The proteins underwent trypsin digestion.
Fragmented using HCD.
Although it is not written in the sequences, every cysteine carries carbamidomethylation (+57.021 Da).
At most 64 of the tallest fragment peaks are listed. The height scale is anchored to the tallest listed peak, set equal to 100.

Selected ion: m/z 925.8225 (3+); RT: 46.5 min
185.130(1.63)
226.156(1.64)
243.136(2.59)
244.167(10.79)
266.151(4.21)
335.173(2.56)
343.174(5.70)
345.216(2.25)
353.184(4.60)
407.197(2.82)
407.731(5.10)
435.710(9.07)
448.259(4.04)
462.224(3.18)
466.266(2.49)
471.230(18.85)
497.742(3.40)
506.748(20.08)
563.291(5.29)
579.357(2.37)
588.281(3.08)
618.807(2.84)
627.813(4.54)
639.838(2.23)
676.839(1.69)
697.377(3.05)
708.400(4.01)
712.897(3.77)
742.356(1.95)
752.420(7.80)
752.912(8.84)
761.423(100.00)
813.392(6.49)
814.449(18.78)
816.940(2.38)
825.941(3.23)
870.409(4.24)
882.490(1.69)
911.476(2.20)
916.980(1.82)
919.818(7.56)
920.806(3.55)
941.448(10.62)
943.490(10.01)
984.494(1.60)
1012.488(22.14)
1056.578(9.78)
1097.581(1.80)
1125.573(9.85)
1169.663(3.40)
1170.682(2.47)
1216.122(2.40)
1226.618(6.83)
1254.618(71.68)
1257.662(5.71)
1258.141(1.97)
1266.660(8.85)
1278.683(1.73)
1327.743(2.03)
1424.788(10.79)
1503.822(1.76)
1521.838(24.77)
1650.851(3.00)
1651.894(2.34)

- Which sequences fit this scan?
  #1 RADTSGPGAGAALEPPASLLEPSRETPK | secure

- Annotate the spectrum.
  185.130 internal AL, 226.156 y2-H2O+, 243.136 internal LE, 244.167 y2+, 266.151 internal PPA, 343.174 b3+, 345.216 y3+, 353.184 internal PPAS, 407.197 b9++, 407.731 y7++, 435.710 b10++, 462.224 b11-H2O++, 471.230 b11++, 497.742 b12-H2O++, 506.748 b12++, 563.291 b13++, 579.357 internal PPASLL, 588.281 b6+, 618.807 b14-H2O++, 627.813 b14++, 712.897 y13++, 742.356 b8+, 752.420 y14-H2O++, 752.912 y14-NH3++, 761.423 y14++, 813.392 b9+, 814.449 y7+, 816.940 y15-H2O++, 825.941 y15++, 870.409 b10+, 882.490 y16++, 916.980 b20++, 919.818 precursor-H2O+++, 941.448 b11+, 943.490 y8+, 984.494 a12+, 1012.488 b12+, 1056.578 y9+, 1097.581 a13+, 1125.573 b13+, 1169.663 y10+, 1216.122 b25++, 1226.618 a14+, 1254.618 b14+, 1258.141 b26-NH3++, 1327.743 y12+, 1424.788 y13+, 1503.822 y14-H2O+, 1521.838 y14+

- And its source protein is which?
  Protein phosphatase Slingshot homolog 1 (SSH1, Q8WYL5), residues 722 to 749.